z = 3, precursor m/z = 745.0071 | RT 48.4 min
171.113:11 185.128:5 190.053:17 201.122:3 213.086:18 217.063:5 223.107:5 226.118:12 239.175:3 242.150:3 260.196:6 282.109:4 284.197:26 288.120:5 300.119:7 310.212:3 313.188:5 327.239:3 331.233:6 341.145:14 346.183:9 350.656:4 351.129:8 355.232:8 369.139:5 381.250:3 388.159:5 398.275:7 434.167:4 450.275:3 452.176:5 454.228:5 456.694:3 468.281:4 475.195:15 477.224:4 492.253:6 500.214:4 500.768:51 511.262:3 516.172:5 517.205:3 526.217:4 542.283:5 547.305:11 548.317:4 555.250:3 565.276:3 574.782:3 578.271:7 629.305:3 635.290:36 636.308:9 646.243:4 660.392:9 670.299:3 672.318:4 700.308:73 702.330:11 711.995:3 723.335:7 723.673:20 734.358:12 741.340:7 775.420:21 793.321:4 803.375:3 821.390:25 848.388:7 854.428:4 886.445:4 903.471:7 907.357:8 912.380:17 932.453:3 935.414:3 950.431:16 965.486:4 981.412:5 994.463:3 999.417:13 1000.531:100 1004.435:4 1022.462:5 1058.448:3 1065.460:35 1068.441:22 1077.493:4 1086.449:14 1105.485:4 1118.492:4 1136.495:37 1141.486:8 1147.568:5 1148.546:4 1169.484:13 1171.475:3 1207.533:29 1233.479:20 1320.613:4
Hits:
1. (ac)-M(ox)ERPQPDSSM(ox)PQDLSEALK	0.99
Elemental formula: C91H149N25O36S2
Calculated monoisotopic mass: 2232.0038 Da
Mass error: -2.0 ppm
Bonds covered: 13 of 18
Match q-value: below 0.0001
Protein match: Heme oxygenase 1 (HMOX1, Q5E9F2)
Protein positions: 1-19
Species: Bos taurus
Measured neutral mass: 2231.999 Da
Order taken from the database: E2-R3, P4-Q5, P6-D7, S15-E16, L18-K19
Assignments:
- 185.128: int(AL)
- 190.053: b1
- 201.122: int(LS)
- 213.086: int(PD)
- 226.118: int(PQ)
- 260.196: y2
- 282.109: int(PDS-18)
- 288.120: int(SEA)
- 300.119: int(PDS)
- 331.233: y3
- 341.145: int(QPD)
- 350.656: b5^2+
- 454.228: int(PQDL)
- 456.694: b7^2+
- 475.195: b3
- 492.253: y9-17^2+
- 500.214: b8^2+
- 500.768: y9^2+
- 511.262: int(ERPQ)
- 547.305: y5
- 565.276: y10-18^2+
- 636.308: b5-64
- 660.392: y6
- 670.299: int(PQDLSE)
- 700.308: b5
- 723.673: parent-64^3+
- 775.420: y7
- 848.388: b7-64
- 886.445: y8-17
- 903.471: y8
- 912.380: b7
- 935.414: b8-64
- 981.412: b8-18
- 999.417: b8
- 1000.531: y9
- 1058.448: a9
- 1068.441: b9-18
- 1086.449: b9
- 1147.568: y10
- 1169.484: b10-64
- 1233.479: b10
Probable second peptide in the scan: GILAADESVGTMGNR [z=2] - b2 171.113, b3 284.197, y3 346.183, b4 355.232, y4 477.224, y5 578.271, y6 635.290, y7 734.358, y8 821.390, y9 950.431, y10 1065.460, y11 1136.495, y12 1207.533, y13 1320.613

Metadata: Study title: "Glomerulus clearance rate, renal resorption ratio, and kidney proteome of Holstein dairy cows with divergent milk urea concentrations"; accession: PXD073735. organism=Bos taurus. Experimental condition: strain: German Holstein; material: kidney cortex and medulla; medium: total mixed ration, 15% crude protein. The protease here was trypsin. Tandem mass spectra were obtained on Q Exactive HF.